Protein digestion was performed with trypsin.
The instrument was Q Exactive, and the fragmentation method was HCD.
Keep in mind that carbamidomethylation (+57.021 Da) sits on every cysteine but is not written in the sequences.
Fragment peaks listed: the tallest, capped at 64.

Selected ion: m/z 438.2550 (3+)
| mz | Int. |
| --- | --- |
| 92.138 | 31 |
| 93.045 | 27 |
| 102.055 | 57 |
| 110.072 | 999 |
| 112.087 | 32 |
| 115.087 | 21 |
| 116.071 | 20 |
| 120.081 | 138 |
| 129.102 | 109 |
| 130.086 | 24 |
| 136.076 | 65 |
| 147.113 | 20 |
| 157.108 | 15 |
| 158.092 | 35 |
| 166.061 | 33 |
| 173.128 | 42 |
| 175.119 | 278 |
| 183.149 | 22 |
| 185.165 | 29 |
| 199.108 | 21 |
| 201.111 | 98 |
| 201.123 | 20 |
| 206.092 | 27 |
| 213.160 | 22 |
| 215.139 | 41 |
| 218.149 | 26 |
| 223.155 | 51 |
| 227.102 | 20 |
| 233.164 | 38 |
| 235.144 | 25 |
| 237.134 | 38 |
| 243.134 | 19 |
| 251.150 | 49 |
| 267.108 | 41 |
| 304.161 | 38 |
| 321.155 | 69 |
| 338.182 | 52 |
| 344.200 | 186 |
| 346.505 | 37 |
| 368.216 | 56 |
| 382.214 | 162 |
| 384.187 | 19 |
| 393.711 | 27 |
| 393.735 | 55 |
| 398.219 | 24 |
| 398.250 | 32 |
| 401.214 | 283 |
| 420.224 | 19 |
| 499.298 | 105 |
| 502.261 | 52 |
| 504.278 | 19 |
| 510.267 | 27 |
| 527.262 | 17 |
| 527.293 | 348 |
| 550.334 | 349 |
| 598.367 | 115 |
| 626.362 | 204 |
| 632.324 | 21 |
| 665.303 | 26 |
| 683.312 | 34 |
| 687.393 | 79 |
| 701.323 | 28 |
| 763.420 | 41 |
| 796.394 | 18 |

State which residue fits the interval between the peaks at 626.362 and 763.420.
Gap 137.058: histidine (H), residue mass 137.059.

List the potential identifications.
RLGAEVHIVYR (99%)

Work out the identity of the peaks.
110.072  H immonium
550.334  y4
527.293  b5
175.119  y1
626.362  b6
344.200  y5^2
382.214  b7^2
598.367  a6
499.298  a5
687.393  y5
321.155  y2-NH3
136.076  Y immonium
102.055  E immonium
393.735  y6^2
338.182  y2
223.155  internal HI-CO
251.150  internal HI
763.420  b7
237.134  internal VH
158.092  y1-NH3
112.087  R-NH3 immonium
398.250  b4
185.165  internal IV-CO
510.267  b5-NH3
213.160  internal IV
420.224  y3-NH3
157.108  y1-H2O

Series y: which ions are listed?
y1, y2, y4, y5 and y6.

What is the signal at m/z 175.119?
m/z 175.119: y1, the last residue (R), charge 1+.

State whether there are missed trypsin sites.
1 found, after R1.